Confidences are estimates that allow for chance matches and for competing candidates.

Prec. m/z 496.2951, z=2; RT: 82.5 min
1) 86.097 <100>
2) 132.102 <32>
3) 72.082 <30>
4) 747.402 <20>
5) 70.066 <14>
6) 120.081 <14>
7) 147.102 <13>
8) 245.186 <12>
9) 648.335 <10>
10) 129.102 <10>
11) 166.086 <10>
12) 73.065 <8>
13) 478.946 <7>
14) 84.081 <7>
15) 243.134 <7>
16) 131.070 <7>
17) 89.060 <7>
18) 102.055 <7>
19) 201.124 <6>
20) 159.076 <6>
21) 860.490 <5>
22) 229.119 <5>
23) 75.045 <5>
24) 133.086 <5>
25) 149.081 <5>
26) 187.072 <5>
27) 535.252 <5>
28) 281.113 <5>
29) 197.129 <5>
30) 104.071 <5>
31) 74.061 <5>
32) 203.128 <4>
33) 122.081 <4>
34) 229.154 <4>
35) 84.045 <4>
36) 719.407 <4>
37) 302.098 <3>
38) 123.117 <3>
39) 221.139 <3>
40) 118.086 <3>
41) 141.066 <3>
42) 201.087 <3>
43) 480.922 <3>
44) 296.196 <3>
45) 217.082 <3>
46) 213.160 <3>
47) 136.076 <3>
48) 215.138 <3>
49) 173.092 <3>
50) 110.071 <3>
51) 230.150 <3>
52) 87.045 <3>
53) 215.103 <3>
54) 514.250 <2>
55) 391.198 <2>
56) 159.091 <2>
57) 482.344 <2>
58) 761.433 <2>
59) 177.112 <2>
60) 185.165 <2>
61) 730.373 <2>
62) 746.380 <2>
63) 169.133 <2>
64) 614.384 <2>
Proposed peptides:
- KENYIVLL - 0.80
- ASVYNIVLI - 0.15
Observed mass: 990.576 Da
Marked peaks under the best match: 132.10 y1; 245.19 y2; 535.25 b4; 648.34 b5; 747.40 b6; 860.49 b7; 730.37 b6-NH3; 230.15 a2; 719.41 a6; 185.17 IV-CO internal; 213.16 IV internal; 391.20 NYI internal; 72.08 immonium V; 84.05 immonium E-H2O; 84.08 immonium K-NH3; 86.10 immonium L/I; 102.06 immonium E; 136.08 immonium Y

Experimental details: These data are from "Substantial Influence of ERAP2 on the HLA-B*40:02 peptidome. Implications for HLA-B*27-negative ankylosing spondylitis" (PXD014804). The sample derives from Homo sapiens. No protease was used to prepare these peptides. Measured on Q Exactive (HCD).